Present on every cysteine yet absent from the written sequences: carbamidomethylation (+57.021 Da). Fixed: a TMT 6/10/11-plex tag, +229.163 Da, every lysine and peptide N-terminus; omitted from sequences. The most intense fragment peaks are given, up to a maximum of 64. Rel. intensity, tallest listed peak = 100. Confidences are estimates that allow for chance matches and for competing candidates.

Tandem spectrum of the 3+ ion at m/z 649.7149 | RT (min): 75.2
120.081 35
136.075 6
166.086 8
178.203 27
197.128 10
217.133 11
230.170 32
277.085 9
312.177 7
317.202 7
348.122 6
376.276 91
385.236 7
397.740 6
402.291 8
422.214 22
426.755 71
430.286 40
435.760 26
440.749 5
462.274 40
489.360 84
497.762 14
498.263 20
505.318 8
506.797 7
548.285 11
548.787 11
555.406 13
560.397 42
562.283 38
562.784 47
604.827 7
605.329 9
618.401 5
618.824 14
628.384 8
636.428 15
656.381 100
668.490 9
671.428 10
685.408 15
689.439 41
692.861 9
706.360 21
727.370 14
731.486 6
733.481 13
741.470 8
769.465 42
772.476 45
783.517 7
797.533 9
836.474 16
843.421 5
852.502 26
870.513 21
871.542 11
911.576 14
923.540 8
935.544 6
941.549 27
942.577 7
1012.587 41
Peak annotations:
376.276 y1
489.360 y2
560.397 y3
689.439 y4
836.474 y5
935.544 y6
317.202 b1
430.286 b2
656.381 b4
769.465 b5
870.513 b6
941.549 b7
1012.587 b8
671.428 y4-18
772.476 y5-64
871.542 y6-64
942.577 y7-64
852.502 b6-18
923.540 b7-18
402.291 a2
628.384 a4
741.470 a5
277.085 internal M(ox)E
348.122 internal M(ox)EA
230.170 cleaved tag
Peptide: SLPEITAAVM(ox)EALK, high, 99%
Calculated mass: 1946.1164 Da
Mass error: +3.3 ppm
Share of listed intensity explained: 54%
Bond coverage: 12 of 13
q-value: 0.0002
Source protein: Probable gluconokinase (Idnk, Q8R0J8)
Precursor neutral mass: 1946.123 Da
Order not fixed by the main ion series: P3-E4

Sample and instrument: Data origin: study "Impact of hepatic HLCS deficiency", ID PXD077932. The analysed material came from Mus musculus. Sample conditions: run type: fraction series; material: liver; genotype: Hlcs floxed; time: 24 h fasted; tmt mix: eGFP-injected control and iCre-injected Hlcs liver knockout; fraction: 11. The proteins underwent trypsin digestion. Fragmentation was carried out by HCD, with Orbitrap Fusion Lumos as the instrument.